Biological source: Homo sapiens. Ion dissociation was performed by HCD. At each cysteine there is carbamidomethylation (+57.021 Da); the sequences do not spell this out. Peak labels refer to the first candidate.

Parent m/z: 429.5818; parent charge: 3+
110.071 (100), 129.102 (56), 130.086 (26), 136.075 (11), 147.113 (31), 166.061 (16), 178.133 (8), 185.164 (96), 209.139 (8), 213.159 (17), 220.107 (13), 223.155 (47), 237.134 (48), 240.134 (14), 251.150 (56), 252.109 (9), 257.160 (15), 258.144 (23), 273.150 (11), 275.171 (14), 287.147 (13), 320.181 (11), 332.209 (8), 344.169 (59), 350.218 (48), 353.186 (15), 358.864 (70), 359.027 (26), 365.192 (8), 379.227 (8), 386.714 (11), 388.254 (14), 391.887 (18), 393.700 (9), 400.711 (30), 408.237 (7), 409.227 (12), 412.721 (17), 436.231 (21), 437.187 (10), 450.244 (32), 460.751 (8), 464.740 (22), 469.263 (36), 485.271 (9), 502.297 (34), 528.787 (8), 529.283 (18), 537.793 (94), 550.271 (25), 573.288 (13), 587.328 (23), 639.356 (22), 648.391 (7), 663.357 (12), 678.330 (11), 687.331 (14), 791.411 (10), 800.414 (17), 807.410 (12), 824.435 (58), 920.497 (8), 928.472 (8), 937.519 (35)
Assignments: {"110.071": "immonium H", "129.102": "y(1)-18", "130.086": "y(1)-17", "147.113": "y(1)", "185.164": "a(2)", "209.139": "internal VH-28", "213.159": "b(2)", "223.155": "internal HL-28", "237.134": "internal VH", "251.150": "internal HL", "252.109": "internal HN", "257.160": "y(2)-18", "258.144": "y(2)-17", "275.171": "y(2)", "320.181": "y(5)^2+", "332.209": "b(3)-18", "350.218": "b(3)", "358.864": "y(9)^3+", "365.192": "internal HNL", "388.254": "y(3)", "391.887": "y(10)^3+", "412.721": "y(7)^2+", "436.231": "internal HLGQ", "437.187": "internal GQHN", "450.244": "b(8)^2+", "460.751": "y(8)-17^2+", "469.263": "y(8)^2+", "485.271": "y(4)-17", "502.297": "y(4)", "529.283": "y(9)-17^2+", "537.793": "y(9)^2+", "587.328": "y(10)^2+", "639.356": "y(5)", "807.410": "y(7)-17", "824.435": "y(7)", "920.497": "y(8)-17", "937.519": "y(8)"}
Interpretation: IVHLGQHNLQK [confident, 99%]
Modifications: none
Elemental formula: C57H95N19O15
Theoretical neutral mass: 1285.7255 Da
Precursor error: -1.5 ppm
Cleavages seen: 9 of 10
Source protein: Kallikrein-11 (KLK11, Q9UBX7)
Residues: 101-111
Measured neutral mass: 1285.724 Da
Residues the ladder does not order: G5-Q6